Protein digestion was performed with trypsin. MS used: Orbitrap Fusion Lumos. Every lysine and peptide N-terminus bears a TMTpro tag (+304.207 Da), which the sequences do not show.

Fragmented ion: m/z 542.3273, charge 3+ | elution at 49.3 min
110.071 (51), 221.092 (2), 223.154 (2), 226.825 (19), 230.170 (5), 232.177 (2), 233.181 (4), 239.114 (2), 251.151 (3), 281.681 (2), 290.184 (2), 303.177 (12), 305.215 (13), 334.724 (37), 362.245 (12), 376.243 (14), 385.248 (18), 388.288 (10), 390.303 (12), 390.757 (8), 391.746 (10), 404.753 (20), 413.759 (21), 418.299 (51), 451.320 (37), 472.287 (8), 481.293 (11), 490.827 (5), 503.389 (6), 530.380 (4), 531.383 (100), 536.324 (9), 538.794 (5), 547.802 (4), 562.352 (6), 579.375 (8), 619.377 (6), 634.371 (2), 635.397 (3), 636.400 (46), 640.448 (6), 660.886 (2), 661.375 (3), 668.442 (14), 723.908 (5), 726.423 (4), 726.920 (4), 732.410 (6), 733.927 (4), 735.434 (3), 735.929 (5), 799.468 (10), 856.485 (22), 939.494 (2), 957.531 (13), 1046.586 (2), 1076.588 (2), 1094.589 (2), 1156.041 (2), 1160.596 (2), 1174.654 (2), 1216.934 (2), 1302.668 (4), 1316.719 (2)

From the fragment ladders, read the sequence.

The precursor at m/z 542.3273, charge 3+, has a neutral mass of 1623.960 Da.

y ladder (C-terminus first), start = water + proton (19.018):
y1 451.320: +432.302 = K(+304.21)
y2 579.375: +128.055 = Q
y3 636.400: +57.025 = G
y4 799.468: +163.068 = Y
y5 856.485: +57.017 = G
y6 957.531: +101.046 = T
y7 1094.589: +137.058 = H
Last y -> MH+ (whole peptide): 530.38 = a mass that would fit L/I + L/I, after taking off the terminal +304.21

We read the b series from the N-terminus, starting from a proton (1.007):
b1 418.299: +417.292 = L/I with the terminal +304.21
b2 531.383: +113.084 = L/I
b3 668.442: +137.059 = H
b? 1174.654: +506.212 = a gap (residues unknown)
From: last b ion; to: whole peptide (MH+ - H2O); difference: 432.30 = K(+304.21)

The spectrum is assigned to IIHTGYGQK, calculated mass 1623.959 Da. The ladders do not distinguish L from I.

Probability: 0.99
Annotated peaks: 110.07 -> imm(H), 221.09 -> int. GY, 223.15 -> int. IH-CO, 239.11 -> int. HT, 251.15 -> int. IH, 281.68 -> y2-NH3^2, 305.22 -> intact tag, 334.72 -> b3^2, 376.24 -> b4-H2O^2, 385.25 -> b4^2, 390.30 -> a1, 404.75 -> b5-H2O^2, 413.76 -> b5^2, 418.30 -> b1, 451.32 -> y1, 503.39 -> a2, 531.38 -> b2, 536.32 -> precursor-H2O^3, 538.79 -> y7-H2O^2, 547.80 -> y7^2, 562.35 -> y2-NH3, 579.38 -> y2, 619.38 -> y3-NH3, 636.40 -> y3, 640.45 -> a3, 668.44 -> b3, 799.47 -> y4, 856.49 -> y5, 957.53 -> y6, 1076.59 -> y7-H2O, 1094.59 -> y7, 1174.65 -> b8